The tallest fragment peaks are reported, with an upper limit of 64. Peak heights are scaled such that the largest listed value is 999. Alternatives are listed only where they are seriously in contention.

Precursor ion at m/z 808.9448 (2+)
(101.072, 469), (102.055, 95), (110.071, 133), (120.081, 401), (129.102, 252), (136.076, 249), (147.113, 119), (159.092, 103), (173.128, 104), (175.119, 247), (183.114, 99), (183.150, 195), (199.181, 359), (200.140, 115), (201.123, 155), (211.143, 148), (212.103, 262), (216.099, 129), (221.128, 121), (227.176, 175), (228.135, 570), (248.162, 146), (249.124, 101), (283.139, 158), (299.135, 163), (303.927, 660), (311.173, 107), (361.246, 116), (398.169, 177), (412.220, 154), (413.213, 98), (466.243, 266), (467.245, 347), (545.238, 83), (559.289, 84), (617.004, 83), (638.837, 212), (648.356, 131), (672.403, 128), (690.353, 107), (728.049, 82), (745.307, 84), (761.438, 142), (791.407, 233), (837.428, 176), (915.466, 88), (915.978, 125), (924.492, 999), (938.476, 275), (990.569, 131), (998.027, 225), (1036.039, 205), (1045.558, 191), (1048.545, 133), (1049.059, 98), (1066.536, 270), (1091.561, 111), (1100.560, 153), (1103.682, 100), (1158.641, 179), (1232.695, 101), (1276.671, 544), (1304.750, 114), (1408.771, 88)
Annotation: imm Q 101.072; imm F 120.081; y1 175.119; a2 200.140; b2 228.135; y11++ 638.837; y6 690.353; y7 837.428; y8 938.476; y9 1066.536; y11 1276.671
Suggested sequence: INLPIQTFSALN[Ammonia-loss]FR
How sure: favoured
Measured neutral mass: 1615.875 Da

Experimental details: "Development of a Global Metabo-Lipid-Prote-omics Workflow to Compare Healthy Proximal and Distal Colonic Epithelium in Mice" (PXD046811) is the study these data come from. organism=Mus musculus. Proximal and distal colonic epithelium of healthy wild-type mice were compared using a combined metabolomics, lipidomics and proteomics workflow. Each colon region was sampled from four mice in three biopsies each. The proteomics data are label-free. Sample conditions: genotype: wild type; health: healthy. The proteins underwent trypsin digestion. Spectra were recorded on Q Exactive HF-X using HCD fragmentation.